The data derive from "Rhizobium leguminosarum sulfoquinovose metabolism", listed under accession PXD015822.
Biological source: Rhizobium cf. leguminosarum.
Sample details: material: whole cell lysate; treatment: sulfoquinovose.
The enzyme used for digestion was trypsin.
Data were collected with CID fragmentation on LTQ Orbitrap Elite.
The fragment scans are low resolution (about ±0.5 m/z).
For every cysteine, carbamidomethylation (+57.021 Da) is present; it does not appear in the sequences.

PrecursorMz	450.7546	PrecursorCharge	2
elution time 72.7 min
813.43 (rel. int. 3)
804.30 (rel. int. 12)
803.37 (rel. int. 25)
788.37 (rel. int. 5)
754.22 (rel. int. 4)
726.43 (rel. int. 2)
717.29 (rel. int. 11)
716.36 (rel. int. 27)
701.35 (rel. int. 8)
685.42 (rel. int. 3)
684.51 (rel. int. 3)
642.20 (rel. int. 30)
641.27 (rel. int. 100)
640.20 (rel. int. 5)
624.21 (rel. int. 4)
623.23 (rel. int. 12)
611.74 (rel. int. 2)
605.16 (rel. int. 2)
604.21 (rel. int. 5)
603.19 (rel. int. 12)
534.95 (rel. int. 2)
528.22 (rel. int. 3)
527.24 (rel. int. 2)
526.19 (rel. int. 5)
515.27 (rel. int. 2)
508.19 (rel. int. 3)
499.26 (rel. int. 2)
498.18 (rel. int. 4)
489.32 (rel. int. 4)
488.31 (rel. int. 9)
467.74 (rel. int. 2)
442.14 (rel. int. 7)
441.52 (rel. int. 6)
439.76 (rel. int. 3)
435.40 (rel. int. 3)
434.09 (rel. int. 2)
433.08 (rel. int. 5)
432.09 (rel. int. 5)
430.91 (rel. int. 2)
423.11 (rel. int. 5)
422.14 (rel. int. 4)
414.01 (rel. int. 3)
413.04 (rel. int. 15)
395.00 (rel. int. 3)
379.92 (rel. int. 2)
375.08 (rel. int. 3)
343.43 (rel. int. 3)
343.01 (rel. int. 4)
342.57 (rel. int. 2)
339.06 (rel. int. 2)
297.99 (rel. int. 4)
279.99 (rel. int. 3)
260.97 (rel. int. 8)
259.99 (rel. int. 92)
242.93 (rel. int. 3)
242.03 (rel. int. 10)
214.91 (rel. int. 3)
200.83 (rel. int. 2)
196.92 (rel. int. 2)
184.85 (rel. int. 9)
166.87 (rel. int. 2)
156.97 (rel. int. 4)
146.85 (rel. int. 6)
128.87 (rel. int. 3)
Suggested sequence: PSIDLDIK
Confidence: very high, 99%
Mods: none; Chemical formula: C40H69N9O14; Monoisotopic mass: 899.4964 Da; Bond coverage: 7 of 7; Residues the ladder does not order: none
Annotation: 641.27 is b6 | 259.99 is y2 | 642.20 is b6+i | 716.36 is y6 | 803.37 is y7 | 413.04 is b4 | 603.19 is y5 | 623.23 is b6-H2O | 804.30 is y7+i | 717.29 is y6+i | 242.03 is y2-H2O | 488.31 is y4 | 184.85 is b2 | 526.19 is b5 | 604.21 is y5+i | 156.97 is a2 | 624.21 is b6-H2O+i | 754.22 is b7 | 489.32 is y4+i | 297.99 is b3 | 375.08 is y3 | 414.01 is b4+i | 508.19 is b5-H2O | 395.00 is b4-H2O | 279.99 is b3-H2O | 166.87 is b2-H2O | 527.24 is b5+i